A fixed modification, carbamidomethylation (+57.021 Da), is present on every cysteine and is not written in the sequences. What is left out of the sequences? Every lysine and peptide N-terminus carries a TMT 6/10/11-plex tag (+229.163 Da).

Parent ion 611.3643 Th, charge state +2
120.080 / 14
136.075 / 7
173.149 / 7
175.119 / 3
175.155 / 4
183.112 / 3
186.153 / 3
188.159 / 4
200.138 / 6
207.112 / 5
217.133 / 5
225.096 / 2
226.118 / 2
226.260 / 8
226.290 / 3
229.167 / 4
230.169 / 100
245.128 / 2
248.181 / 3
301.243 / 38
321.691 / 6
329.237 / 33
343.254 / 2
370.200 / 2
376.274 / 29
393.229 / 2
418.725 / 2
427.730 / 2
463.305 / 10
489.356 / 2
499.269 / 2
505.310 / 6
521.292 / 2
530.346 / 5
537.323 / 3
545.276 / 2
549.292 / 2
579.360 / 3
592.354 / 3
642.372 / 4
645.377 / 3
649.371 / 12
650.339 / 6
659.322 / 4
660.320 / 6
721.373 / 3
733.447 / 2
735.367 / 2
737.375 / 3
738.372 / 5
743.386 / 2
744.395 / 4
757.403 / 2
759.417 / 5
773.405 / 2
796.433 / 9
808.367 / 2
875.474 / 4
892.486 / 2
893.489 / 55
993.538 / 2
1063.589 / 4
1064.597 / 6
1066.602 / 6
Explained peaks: y_1 +K 376.274; y_2 +S 463.305; y_3 +E 592.354; y_4 +G 649.371; y_5 +F 796.433; y_6 +P 893.489; b_1 +V 329.237; b_5 759.417; y_6-H2O 875.474; a_1 301.243; int. PF-CO 217.133; int. PF 245.128; F immonium 120.080; tag ion 230.169
Suggested sequence: VPFGESK
Conf.: secure, 99%
Monoisotopic mass: 1220.7171 Da | Precursor error: -2.5 ppm | Intensity explained: 64% | Backbone bonds with an ion: 6 of 6 | Protein: Probable helicase senataxin (SETX, Q7Z333) | Position in protein: 1674-1680

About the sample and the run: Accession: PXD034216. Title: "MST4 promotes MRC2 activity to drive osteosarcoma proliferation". Sample from Homo sapiens. Recorded for this sample: strain: SaOS-2; material: osteosarcoma cells; tmt mix: MST4 overexpression and empty vector control, three replicates each. Digestion enzyme: trypsin. Setup: Orbitrap Fusion, HCD.